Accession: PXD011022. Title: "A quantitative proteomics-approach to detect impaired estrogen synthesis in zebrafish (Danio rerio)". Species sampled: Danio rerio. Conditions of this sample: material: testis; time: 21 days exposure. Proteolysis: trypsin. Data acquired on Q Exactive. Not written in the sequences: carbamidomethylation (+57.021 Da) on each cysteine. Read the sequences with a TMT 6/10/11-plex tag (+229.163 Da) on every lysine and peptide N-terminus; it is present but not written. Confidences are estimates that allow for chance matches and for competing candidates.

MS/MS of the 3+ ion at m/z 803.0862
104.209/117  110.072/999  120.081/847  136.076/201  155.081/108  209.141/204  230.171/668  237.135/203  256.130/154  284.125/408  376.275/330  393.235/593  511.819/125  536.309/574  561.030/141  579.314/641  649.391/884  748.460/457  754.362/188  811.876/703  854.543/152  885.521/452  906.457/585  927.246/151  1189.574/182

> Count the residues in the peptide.
Number of residues: 16.

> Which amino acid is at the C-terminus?
K (lysine).

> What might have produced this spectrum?
YWPTEPGEYAVHVLCK
Conf.: 99%
Close rivals: nothing close

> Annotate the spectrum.
Imm-H = 110.072, Imm-Y = 136.076, internal PG = 155.081, internal VH-CO = 209.141, cleaved tag = 230.171, internal VH = 237.135, internal EPG = 284.125, y1 = 376.275, b1 = 393.235, y2 = 536.309, b2 = 579.314, y3 = 649.391, y4 = 748.460, y5 = 885.521, b5 = 906.457, b8 = 1189.574